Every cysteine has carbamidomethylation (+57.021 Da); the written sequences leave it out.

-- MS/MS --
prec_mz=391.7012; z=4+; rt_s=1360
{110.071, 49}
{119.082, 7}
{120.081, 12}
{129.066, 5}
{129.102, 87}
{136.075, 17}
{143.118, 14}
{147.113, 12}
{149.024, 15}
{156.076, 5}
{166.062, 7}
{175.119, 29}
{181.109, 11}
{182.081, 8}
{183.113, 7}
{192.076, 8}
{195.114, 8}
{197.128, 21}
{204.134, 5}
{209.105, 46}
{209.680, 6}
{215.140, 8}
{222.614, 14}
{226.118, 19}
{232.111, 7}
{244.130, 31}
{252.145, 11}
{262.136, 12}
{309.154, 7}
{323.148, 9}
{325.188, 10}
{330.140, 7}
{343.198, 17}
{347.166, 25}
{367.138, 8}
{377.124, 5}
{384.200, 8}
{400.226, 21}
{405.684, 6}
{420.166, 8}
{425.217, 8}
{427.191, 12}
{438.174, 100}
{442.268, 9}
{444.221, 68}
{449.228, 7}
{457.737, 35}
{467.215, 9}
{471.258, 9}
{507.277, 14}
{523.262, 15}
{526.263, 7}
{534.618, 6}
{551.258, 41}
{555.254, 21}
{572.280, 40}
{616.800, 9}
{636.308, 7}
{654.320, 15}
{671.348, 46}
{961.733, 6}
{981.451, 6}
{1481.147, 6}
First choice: AHNDLVDKVQPGDR
Confidence: 99%
Mods: none | Formula: C65H106N22O23 | Calculated mass: 1562.7801 Da | Precursor mass error: -2.8 ppm | Explained intensity: 66% | Cleavages seen: 11 of 13 | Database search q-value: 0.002 | From protein: DNA replication licensing factor MCM4 (MCM4, P33991) | Observed mass: 1562.776 Da | Termini: one end was not made by the enzyme | Stretches of unproven order: A1-H2, G12-D13
Annotated peaks: 175.12 y1, 347.17 y3, 444.22 y4, 222.61 y4++, 572.28 y5, 671.35 y6, 400.23 y7++, 457.74 y8++, 507.28 y9++, 209.11 b2, 323.15 b3, 438.17 b4, 551.26 b5, 330.14 y3-NH3, 427.19 y4-NH3, 555.25 y5-NH3, 654.32 y6-NH3, 449.23 y8-NH3++, 420.17 b4-H2O, 181.11 a2, 523.26 a5, 226.12 internal QP, 244.13 internal DK, 325.19 internal VQP, 343.20 internal VDK, 367.14 internal HND, 442.27 internal VDKV, 471.26 internal DKVQ, 110.07 Imm-H

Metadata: Organism(s): Homo sapiens. Conditions of this sample: strain: HEK293T; material: cells, anti-FLAG immunoprecipitate (DVL3 gel band); genotype: FLAG-DVL3 overexpression; treatment: PLK1 co-expression; extract: TiO2 phosphopeptide enrichment. Proteolytic enzyme: trypsin. Spectra from LTQ Orbitrap Elite, fragmentation method HCD.